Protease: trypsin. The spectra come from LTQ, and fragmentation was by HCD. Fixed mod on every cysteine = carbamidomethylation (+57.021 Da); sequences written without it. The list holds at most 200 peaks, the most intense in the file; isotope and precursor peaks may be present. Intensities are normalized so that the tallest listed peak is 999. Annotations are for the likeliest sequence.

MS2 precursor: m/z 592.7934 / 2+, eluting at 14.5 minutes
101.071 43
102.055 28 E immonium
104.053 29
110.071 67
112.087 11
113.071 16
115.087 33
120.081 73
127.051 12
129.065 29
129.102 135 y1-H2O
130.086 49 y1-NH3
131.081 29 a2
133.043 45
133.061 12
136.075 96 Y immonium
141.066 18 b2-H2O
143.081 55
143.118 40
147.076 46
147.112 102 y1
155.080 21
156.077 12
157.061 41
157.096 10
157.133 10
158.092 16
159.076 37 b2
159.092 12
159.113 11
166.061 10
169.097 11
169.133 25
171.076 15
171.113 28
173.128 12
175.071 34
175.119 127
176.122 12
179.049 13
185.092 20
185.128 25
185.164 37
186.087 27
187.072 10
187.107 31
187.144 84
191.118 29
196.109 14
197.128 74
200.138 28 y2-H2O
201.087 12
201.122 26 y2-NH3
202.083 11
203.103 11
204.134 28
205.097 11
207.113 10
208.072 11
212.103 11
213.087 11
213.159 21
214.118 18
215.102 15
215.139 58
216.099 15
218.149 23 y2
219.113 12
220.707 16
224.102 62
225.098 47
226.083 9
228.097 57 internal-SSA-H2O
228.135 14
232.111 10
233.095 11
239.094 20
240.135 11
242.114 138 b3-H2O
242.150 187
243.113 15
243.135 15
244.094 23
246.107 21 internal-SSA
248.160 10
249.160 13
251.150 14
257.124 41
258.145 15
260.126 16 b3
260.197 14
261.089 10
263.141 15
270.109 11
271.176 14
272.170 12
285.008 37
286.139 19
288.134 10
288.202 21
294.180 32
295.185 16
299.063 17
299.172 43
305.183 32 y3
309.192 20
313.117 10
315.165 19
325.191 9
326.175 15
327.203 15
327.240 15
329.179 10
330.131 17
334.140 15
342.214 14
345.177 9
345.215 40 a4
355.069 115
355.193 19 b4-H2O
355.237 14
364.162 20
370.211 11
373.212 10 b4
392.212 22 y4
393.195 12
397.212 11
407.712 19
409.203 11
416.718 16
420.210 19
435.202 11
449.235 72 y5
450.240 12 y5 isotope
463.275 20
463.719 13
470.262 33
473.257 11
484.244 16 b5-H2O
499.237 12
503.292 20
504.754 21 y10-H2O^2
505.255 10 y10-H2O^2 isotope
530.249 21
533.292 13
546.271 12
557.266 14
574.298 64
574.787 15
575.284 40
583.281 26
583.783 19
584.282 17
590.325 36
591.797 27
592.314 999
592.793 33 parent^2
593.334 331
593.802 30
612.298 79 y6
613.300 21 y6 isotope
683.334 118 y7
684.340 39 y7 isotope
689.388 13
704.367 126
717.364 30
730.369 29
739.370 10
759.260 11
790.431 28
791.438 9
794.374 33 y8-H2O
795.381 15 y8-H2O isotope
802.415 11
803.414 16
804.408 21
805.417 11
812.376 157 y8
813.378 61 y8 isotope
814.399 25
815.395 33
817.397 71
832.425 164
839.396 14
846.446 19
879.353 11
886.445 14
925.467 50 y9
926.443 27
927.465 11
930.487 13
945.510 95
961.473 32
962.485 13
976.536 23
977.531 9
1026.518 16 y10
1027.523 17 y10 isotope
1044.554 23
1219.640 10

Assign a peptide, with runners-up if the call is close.
GTTLEAYGSSAK, probability 99%

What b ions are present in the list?
b2, b3 and b4.

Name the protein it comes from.
Uncharacterized protein At2g25800 (At2g25800, O82317), residues 936 to 947; the same sequence is also encoded elsewhere (other genes: 1).

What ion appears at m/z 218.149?
m/z: 218.149 | Ion: y2 | Description: the last 2 residues (AK), charge 1+

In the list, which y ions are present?
y1, y2, y3, y4, y5, y6, y7, y8, y9 and y10.